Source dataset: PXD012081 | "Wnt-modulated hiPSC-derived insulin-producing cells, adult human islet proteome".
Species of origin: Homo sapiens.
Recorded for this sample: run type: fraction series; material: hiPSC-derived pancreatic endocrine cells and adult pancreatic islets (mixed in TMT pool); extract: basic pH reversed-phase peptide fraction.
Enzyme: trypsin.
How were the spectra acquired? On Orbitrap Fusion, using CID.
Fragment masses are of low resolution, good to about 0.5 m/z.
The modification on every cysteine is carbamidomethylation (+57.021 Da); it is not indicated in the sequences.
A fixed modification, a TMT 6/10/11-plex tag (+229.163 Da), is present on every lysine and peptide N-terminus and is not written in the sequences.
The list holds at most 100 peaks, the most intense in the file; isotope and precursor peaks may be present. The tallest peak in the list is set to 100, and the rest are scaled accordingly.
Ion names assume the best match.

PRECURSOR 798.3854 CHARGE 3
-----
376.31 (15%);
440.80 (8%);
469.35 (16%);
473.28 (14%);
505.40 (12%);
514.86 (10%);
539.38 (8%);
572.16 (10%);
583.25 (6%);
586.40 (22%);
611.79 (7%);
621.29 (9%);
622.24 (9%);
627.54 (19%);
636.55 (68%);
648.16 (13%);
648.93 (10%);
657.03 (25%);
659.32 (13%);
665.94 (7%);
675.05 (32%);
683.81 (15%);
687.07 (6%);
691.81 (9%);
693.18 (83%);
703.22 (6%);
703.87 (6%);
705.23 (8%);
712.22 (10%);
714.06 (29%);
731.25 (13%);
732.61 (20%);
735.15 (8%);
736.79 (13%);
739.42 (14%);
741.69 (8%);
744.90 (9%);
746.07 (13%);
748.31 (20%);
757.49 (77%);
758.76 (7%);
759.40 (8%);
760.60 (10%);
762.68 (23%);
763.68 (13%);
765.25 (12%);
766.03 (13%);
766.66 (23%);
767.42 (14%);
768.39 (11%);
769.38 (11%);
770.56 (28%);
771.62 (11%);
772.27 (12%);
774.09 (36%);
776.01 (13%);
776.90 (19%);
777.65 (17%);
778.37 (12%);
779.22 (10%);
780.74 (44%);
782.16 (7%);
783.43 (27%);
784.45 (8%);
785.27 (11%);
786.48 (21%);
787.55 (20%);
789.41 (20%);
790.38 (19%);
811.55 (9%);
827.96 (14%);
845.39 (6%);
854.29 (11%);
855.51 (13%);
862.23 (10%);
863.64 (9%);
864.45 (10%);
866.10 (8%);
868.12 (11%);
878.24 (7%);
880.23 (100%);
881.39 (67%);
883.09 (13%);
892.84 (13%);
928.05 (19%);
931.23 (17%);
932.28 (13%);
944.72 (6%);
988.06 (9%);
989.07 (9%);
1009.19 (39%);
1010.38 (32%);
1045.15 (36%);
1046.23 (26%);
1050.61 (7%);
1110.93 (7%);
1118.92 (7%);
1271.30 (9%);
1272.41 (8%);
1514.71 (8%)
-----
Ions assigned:
* 440.80 = y8^2+
* 572.16 = b4
* 636.55 = b11^2+
* 675.05 = y12^2+
* 683.81 = b12-H2O^2+
* 687.07 = b5
* 693.18 = b12^2+
* 703.22 = y13^2+
* 748.31 = b13-H2O^2+
* 757.49 = b13^2+
* 765.25 = y7-H2O
* 854.29 = b15-H2O^2+ or y16^2+
* 862.23 = y8-H2O
* 880.23 = y8
* 881.39 = y8 isotope
* 931.23 = b7
* 932.28 = b7 isotope
* 944.72 = b16^2+
* 1009.19 = y9
* 1045.15 = b9
* 1046.23 = b9 isotope
* 1271.30 = b11
* 1272.41 = b11 isotope
Top hit: SLAADDEGGPELEPDYGTATR [98%]
Formula: C98[13C]4H158N25[15N]O40 | Precursor mass error: +4.6 ppm | Bonds covered: 9 of 20 | Protein: Splicing regulator ARVCF (ARVCF, O00192)